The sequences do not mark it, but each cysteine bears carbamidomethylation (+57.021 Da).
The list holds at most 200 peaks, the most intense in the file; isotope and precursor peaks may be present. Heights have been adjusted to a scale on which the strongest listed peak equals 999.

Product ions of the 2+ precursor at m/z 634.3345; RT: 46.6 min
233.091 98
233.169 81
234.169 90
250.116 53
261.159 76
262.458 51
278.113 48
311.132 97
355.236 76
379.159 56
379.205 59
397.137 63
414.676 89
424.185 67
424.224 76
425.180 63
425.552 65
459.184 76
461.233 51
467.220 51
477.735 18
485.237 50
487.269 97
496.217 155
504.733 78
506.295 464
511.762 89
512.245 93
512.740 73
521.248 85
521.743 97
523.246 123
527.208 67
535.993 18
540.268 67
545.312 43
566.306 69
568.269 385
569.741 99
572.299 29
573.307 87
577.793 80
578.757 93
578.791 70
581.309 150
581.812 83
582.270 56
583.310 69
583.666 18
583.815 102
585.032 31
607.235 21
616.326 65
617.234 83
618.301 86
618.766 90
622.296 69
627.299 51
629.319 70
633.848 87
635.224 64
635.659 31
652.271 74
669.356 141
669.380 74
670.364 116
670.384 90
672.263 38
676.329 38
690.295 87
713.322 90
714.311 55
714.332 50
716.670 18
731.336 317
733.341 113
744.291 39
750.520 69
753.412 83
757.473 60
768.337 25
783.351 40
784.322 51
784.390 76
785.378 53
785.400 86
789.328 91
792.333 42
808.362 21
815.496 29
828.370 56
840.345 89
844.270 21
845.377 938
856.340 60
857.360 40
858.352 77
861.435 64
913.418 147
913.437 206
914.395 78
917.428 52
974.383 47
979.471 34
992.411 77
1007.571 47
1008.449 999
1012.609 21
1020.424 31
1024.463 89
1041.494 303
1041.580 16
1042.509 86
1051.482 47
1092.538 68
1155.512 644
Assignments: 506.295 (y4), 669.356 (y5 +Y), 784.390 (y6 +D), 913.437 (y7 +E), 1041.494 (y8 +Q), 521.248 (y8++), 577.793 (y9++ +I), 355.236 (b3 +LIQ), 1024.463 (y8-NH3), 512.245 (y8-H2O++), 512.740 (y8-NH3++), 582.270 (b5-NH3), 670.364 (y5 13C)
Proposed sequence: LIQEDYPYVK
Est. probability: 0.99
Mods: none
Elemental formula: C60H90N12O18
Mass error: +3.8 ppm
Share of listed intensity explained: 16%
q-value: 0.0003
Probable second peptide in the scan: IFYNYTYER [z=2] - 261.159 (b2), 424.224 (b3), 731.336 (y5), 845.377 (y6), 1008.449 (y7), 1155.512 (y8)

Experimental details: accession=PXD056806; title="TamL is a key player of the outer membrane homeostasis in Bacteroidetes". Organism(s): Flavobacterium johnsoniae. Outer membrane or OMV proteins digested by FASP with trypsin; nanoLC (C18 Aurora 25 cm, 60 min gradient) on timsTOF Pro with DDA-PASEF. Sample details: medium: CYE medium. For digestion, trypsin was used. The instrument in this experiment was timsTOF Pro.